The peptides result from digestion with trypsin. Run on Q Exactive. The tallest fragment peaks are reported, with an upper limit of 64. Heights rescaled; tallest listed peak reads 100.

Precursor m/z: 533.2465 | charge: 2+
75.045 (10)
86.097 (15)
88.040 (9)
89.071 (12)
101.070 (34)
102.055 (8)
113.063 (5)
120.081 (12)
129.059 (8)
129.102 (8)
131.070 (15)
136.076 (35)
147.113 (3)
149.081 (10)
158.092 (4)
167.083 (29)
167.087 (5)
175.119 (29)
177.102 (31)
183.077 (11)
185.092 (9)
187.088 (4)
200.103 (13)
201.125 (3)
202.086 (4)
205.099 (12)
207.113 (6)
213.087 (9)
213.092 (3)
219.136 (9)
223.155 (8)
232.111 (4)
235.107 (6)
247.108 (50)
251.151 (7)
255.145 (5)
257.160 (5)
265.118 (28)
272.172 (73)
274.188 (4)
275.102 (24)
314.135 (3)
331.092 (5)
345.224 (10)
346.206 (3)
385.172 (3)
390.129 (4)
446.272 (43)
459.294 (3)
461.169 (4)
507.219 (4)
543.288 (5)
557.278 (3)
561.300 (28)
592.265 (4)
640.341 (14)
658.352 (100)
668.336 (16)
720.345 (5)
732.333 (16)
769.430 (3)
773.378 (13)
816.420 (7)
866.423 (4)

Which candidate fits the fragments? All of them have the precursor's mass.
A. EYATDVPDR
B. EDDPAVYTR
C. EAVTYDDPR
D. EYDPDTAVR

Answer: D
Counting the matched b and y ions gives 2 for A, 1 for B, 2 for C and 7 for D.

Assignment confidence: confident
Fragment assignments: 88.040 -> D immonium, 102.055 -> a1, 136.076 -> Y immonium, 158.092 -> y1-NH3, 175.119 -> y1, 185.092 -> internal DP-CO, 213.087 -> internal DP, 257.160 -> y2-NH3, 265.118 -> a2, 274.188 -> y2, 275.102 -> b2-H2O, 314.135 -> internal PDT, 345.224 -> y3, 385.172 -> internal PDTA, 390.129 -> b3-H2O, 446.272 -> y4, 543.288 -> y5-H2O, 561.300 -> y5, 640.341 -> y6-H2O, 658.352 -> y6, 773.378 -> y7